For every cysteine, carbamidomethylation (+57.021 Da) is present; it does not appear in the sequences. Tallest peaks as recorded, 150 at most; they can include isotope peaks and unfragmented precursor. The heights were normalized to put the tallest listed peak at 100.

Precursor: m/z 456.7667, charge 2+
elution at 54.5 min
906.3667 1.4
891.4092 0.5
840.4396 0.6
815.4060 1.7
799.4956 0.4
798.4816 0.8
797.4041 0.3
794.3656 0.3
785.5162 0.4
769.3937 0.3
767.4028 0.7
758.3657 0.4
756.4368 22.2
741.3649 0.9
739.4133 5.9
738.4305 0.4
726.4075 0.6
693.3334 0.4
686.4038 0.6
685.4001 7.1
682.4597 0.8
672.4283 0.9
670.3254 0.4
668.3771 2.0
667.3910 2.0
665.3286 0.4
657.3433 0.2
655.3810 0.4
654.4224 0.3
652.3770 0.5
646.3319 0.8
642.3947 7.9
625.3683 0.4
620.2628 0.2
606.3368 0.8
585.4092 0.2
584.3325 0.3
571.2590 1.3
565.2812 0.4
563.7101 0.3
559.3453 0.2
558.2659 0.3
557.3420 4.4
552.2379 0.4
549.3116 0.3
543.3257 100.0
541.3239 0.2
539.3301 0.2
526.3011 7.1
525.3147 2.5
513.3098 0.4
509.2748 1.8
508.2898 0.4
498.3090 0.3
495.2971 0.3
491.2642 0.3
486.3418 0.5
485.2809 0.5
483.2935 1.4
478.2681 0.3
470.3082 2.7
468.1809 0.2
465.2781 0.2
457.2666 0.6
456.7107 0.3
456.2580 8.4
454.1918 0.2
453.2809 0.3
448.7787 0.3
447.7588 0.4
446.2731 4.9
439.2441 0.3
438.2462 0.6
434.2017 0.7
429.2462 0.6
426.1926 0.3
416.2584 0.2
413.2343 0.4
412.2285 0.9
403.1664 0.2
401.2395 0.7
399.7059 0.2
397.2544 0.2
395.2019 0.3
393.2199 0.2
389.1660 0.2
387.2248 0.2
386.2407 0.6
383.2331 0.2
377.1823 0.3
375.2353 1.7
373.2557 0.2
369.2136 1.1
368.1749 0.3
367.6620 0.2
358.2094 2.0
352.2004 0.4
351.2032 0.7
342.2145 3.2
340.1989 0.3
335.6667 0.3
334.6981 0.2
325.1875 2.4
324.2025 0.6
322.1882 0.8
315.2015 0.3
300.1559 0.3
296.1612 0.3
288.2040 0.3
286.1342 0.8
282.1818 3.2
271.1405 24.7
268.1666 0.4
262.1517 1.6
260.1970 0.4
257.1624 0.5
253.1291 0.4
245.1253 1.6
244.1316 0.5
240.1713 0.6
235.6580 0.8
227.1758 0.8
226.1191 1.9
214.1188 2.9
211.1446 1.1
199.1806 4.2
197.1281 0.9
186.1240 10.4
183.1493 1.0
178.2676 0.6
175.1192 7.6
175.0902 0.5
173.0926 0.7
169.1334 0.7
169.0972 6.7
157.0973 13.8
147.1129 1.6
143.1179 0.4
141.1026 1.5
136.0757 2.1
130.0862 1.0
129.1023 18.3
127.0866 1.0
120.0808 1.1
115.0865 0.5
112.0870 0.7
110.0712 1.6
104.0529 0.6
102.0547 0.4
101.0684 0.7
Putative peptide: GVNVPALSR - confident
Calculated mass: 911.5189 Da | Error: -0.0 ppm | Bonds covered: 7 of 8 | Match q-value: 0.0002 | Source protein: H(+)-transporting two-sector ATPase (g.32260, A0A1B6FJR4) | Measured neutral mass: 911.519 Da | Order not fixed by the main ion series: G1-V2
Ions assigned: [(175.1192, "y1"), (262.1517, "y2"), (375.2353, "y3"), (446.2731, "y4"), (543.3257, "y5"), (642.3947, "y6"), (756.4368, "y7"), (157.0973, "b2"), (271.1405, "b3"), (245.1253, "y2-NH3"), (358.2094, "y3-NH3"), (429.2462, "y4-NH3"), (525.3147, "y5-H2O"), (526.3011, "y5-NH3"), (625.3683, "y6-NH3"), (738.4305, "y7-H2O"), (739.4133, "y7-NH3"), (253.1291, "b3-H2O"), (352.2004, "b4-H2O"), (129.1023, "a2"), (447.7588, "prec-H2O++"), (141.1026, "int. PA-CO"), (169.0972, "int. PA"), (169.1334, "int. VP-CO"), (186.1240, "int. VN-CO"), (197.1281, "int. VP"), (214.1188, "int. VN"), (268.1666, "int. VPA"), (282.1818, "int. PAL"), (369.2136, "int. PALS"), (112.0870, "R-NH3 immonium")]
Further peaks fit a co-eluting peptide: LLQSPVVR, charge 2, m/z 456.29; its peaks: b2 227.1758, y3 373.2557, y4 470.3082, y5 557.3420, y6 685.4001, y7 798.4816

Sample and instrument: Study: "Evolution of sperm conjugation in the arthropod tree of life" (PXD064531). The sample: organism: Cuerna striata; material: spermatostyles (pooled from several males); extract: SDS-PAGE gel slice, in-gel tryptic digest; fraction: gel slice 2. The digest was prepared with trypsin. The mass spectrometer was Orbitrap Fusion Lumos.